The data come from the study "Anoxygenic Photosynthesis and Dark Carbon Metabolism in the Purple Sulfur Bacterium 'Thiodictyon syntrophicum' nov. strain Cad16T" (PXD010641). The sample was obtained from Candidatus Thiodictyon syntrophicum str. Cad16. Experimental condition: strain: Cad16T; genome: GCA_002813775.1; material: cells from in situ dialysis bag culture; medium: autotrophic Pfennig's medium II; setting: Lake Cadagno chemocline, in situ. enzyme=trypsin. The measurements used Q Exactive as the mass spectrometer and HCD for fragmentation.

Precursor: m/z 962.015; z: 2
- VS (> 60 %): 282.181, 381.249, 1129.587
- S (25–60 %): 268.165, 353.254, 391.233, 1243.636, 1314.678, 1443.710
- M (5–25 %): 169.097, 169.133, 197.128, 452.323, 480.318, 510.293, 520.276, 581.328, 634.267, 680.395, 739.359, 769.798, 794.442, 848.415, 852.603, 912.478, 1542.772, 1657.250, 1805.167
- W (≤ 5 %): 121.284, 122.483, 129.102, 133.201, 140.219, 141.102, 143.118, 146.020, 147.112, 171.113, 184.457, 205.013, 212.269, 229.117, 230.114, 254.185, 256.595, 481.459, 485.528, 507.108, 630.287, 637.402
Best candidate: VPALVEANPALAQEEPFK
Estimated confidence: 99%
Calculated mass: 1922.0149 Da
Cleavages seen: 12 of 17
Protein match: HAD family hydrolase (THSYN_18010, A0A2K8UAN8)
Location: 93-110
Neutral mass: 1922.015 Da
Matched peaks: 147.112 y1, 391.233 y3, 520.276 y4, 848.415 y7, 1129.587 y10, 1243.636 y11, 1314.678 y12, 1443.710 y13, 1542.772 y14, 912.478 y17(2+), 197.128 b2, 268.165 b3, 381.249 b4, 480.318 b5, 680.395 b7, 794.442 b8, 129.102 y1-H2O, 169.133 a2, 353.254 a4, 452.323 a5, 141.102 internal-PA-CO, 169.097 internal-PA, 229.117 internal-VE, 282.181 internal-PAL, 510.293 internal-PALVE, 581.328 internal-PALVEA